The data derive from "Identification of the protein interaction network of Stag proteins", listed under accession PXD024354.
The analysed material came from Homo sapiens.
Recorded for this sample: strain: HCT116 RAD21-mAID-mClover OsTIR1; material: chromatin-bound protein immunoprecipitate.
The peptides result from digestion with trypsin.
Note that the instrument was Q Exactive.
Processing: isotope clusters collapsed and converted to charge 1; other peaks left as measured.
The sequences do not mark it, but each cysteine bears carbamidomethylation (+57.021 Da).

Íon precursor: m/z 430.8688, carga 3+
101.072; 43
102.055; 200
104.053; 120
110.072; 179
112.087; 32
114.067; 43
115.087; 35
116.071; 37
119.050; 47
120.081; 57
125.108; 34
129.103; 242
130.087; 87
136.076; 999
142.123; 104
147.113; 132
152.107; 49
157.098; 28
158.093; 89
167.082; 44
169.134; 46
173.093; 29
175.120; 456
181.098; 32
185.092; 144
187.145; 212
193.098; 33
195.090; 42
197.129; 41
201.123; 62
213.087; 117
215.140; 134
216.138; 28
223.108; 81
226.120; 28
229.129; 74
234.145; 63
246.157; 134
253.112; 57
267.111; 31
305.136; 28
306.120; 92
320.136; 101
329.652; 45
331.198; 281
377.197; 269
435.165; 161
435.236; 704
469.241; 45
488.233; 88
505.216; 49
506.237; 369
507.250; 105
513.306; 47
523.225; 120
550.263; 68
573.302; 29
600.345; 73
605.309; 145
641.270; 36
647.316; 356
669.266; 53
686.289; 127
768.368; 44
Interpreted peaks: 175.120 (y1), 246.157 (y2), 377.197 (y3), 506.237 (y4), 605.309 (y5), 768.368 (y6), 523.225 (b5), 686.289 (b6), 229.129 (y2-NH3), 488.233 (y4-H2O), 305.136 (b3-H2O), 306.120 (b3-NH3), 435.165 (b4-NH3), 505.216 (b5-H2O), 253.112 (b5-H2O++), 669.266 (b6-NH3), 101.072 (a1), 158.093 (a2), 267.111 (int. HE), 102.055 (immonium E), 104.053 (immonium M), 110.072 (immonium H), 112.087 (immonium R-NH3), 136.076 (immonium Y)
Peptide call: QGHEAYVEMAR
Certainty: 0.99
Modifications: none; Explained intensity: 50%; From protein: PH-interacting protein (PHIP, Q8WWQ0); Protein's organism: Homo sapiens; Residues whose order the peaks leave open: Q1-A5